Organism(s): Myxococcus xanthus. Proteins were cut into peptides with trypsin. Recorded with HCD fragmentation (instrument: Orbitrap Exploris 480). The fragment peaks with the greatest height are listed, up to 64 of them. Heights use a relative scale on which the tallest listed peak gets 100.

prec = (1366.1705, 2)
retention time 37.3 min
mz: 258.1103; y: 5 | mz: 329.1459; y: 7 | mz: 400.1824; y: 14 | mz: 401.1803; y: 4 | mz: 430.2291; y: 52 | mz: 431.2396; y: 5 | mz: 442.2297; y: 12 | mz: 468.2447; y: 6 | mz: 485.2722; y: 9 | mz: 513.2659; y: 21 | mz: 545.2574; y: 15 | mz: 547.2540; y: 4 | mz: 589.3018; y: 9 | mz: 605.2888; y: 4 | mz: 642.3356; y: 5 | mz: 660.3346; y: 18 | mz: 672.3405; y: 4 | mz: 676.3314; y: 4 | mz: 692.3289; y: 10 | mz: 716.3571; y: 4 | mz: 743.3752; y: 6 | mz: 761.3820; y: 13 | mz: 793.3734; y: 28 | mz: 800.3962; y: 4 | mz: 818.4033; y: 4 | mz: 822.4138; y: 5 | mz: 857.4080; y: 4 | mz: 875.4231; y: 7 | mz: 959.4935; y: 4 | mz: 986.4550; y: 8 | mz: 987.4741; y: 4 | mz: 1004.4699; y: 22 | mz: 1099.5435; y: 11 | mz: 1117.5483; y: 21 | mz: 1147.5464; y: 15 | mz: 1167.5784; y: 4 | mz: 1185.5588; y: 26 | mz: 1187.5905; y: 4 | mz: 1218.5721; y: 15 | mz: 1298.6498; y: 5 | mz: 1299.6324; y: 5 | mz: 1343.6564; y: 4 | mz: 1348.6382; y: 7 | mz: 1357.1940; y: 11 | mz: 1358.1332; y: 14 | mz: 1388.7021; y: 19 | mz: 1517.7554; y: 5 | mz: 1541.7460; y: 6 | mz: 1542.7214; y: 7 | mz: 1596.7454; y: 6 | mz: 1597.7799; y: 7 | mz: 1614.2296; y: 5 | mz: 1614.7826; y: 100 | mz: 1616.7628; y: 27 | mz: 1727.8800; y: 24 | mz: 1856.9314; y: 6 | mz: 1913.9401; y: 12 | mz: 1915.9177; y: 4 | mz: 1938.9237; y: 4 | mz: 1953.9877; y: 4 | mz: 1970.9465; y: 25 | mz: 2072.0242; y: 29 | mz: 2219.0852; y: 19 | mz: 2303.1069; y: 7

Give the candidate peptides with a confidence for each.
{"AAADALFTGGELPEGLAK[Biotin]TFDPEGK": 0.90}

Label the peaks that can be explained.
int(AAD) at 258.11; b4 at 329.15; b5 at 400.18; y4 at 430.23; int(PEGLA) at 468.24; a6 at 485.27; b6 at 513.27; y5 at 545.26; b7-H2O at 642.34; b7 at 660.33; y6 at 692.33; b8-H2O at 743.38; b8 at 761.38; y7 at 793.37; b9-H2O at 800.40; b9 at 818.40; int(PEGLAK[Biotin]) at 822.41; b10-H2O at 857.41; b10 at 875.42; b11-H2O at 986.46; b11 at 1004.47; b12-H2O at 1099.54; b12 at 1117.55; y8 at 1147.55; y9 at 1218.57; b14 at 1343.66; y11 at 1388.70; y12 at 1517.76; y13-H2O at 1596.75; y13-NH3 at 1597.78; y13 at 1614.78; y14 at 1727.88; y15 at 1856.93; y16 at 1913.94; y17 at 1970.95; y18 at 2072.02; y19 at 2219.09

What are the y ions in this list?
y4, y5, y6, y7, y8, y9, y11, y12, y13, y14, y15, y16, y17, y18 and y19.